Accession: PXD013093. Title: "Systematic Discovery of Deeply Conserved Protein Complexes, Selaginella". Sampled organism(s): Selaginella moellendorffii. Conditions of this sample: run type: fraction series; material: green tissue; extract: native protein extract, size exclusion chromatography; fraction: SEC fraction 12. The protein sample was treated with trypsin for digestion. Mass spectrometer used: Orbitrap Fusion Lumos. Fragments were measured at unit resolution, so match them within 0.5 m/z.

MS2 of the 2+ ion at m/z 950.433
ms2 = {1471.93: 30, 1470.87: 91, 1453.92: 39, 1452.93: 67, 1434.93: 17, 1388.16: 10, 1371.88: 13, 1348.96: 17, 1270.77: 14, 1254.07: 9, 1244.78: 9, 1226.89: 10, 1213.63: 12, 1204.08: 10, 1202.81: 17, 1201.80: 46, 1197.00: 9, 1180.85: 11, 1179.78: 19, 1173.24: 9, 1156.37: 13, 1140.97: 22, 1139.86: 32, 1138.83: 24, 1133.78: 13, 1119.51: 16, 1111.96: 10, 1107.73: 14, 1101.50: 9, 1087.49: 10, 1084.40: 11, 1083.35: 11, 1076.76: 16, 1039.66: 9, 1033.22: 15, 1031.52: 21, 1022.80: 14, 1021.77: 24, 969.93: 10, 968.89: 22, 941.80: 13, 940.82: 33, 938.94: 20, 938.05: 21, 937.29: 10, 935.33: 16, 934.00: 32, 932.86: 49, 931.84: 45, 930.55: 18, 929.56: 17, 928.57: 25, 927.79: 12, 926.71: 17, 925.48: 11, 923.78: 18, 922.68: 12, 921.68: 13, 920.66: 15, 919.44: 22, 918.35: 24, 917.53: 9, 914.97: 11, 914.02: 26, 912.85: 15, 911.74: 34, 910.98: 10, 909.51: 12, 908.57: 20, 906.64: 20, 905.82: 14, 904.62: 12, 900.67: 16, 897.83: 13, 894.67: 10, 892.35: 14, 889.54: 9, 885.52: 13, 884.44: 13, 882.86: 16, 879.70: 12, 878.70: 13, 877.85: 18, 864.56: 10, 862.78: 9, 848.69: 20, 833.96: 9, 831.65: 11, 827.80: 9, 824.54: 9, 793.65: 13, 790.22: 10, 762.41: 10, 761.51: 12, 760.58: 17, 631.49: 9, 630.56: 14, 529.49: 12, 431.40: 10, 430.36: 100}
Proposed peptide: DATTYFGGM[+15.9949]FYTVPTGR 99%
PTMs: oxidation on M9; Molecular formula: C86H122N20O27S; Calculated monoisotopic mass: 1898.8509 Da; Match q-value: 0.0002; Neutral mass: 1898.851 Da; Order not fixed by the main ion series: D1-Y5, G7-M9, P14-R17
Labelled peaks: 430.36 (y4), 1470.87 (b13), 1452.93 (b13-H2O), 1201.80 (y11), 1453.92 (b13-H2O 13C), 940.82 (y8), 1471.93 (b13 13C), 1202.81 (y11 13C), 1348.96 (y12), 1107.73 (b10), 630.56 (y6), 1270.77 (b11), 793.65 (y7), 1371.88 (b12), 529.49 (y5), 431.40 (y4 13C)